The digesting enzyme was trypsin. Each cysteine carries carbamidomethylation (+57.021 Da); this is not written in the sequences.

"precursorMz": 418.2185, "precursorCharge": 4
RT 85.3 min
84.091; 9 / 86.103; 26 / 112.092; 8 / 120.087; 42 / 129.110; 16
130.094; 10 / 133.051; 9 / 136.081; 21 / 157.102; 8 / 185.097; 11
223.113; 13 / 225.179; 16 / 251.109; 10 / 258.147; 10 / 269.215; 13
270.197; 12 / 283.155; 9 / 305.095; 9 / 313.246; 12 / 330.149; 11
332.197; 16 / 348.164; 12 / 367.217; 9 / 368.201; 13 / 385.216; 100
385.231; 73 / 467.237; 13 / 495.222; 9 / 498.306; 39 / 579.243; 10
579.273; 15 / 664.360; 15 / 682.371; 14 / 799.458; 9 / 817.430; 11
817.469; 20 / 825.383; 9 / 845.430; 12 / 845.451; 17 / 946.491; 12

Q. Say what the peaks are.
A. {"b3": 385.216, "b4": 498.306, "b7": 845.451, "y3": 332.197, "a1": 129.110, "b6-H2O": 664.360, "b6": 682.371, "b3-NH3": 368.201, "b2": 270.197, "y2-NH3": 258.147, "y5": 579.243, "b3-H2O": 367.217, "int CSG": 305.095, "int PSYF": 495.222, "y7": 825.383}

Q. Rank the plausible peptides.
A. RLDIPSYFVCSGQK - 0.99

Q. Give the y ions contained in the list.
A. y3, y5 and y7.

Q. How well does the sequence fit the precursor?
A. The m/z should be 418.2146 in theory, so the error is +9.3 ppm.